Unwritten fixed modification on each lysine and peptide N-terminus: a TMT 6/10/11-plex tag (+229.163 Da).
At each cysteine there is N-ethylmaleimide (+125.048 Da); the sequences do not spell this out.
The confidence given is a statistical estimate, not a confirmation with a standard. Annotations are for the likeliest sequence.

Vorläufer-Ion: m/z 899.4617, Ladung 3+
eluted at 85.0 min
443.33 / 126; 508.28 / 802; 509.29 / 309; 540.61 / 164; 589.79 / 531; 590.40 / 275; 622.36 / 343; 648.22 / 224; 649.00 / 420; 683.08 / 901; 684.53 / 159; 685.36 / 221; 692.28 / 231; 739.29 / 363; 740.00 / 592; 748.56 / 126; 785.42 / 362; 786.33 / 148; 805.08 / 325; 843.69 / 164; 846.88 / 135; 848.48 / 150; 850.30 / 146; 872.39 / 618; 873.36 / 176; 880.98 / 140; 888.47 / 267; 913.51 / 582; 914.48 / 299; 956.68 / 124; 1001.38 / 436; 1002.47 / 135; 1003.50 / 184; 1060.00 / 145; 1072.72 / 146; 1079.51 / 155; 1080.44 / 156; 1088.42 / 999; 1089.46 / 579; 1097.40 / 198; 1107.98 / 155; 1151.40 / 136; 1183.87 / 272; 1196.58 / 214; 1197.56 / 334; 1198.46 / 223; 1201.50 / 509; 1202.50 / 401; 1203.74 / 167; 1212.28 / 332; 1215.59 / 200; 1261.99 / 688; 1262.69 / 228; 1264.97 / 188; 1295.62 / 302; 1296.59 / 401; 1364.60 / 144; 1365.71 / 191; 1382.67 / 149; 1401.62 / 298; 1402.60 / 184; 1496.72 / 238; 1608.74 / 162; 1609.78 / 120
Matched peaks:
y9	1088.42
b10-H2O(2+)	683.08
y4	508.28
b20(2+)	1261.99
y7	872.39
y9 13C	1089.46
y10	1201.50
y8	1001.38
y10 13C	1202.50
b11-H2O(2+)	739.29
y6	785.42
y5	622.36
b19(2+)	1212.28
b12(2+)	805.08
y4 13C	509.29
b9	1295.62
y12	1401.62
y20(2+)	1183.87
b10(2+) or y12-H2O(2+)	692.28
b4	685.36
b8	1196.58
b7	1097.40
y12 13C	1402.60
y7 13C	873.36
b12	1608.74
b7-NH3	1080.44
b7-H2O	1079.51
b13(2+)	848.48
b10	1382.67
y6 13C	786.33
b10-H2O	1364.60
y8 13C	1002.47
b11(2+)	748.56
b15(2+)	956.68
b12 13C	1609.78
Sequences that fit: {"TPEQCPSVVSLLSESYNPHVR": "firm"}
Modifications: only the fixed ones
Chemical formula: C115[13C]4H187N30[15N]O38S
Precursor error: +5.7 ppm
Share of listed intensity explained: 62%
Bonds covered: 15 of 20
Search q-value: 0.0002
From protein: 26S proteasome non-ATPase regulatory subunit 1 (Psmd1, Q3TXS7)
Protein positions: 629-649
Observed mass: 2695.363 Da
Order not fixed by the main ion series: P2-Q4, C5-S7, P18-H19

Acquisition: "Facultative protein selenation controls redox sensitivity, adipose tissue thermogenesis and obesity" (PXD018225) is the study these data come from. The sample analysed here came from Mus musculus. Proteolytic enzyme: trypsin. Spectra from LTQ Orbitrap Velos, fragmentation method CID. Fragment tolerance: 0.5 m/z.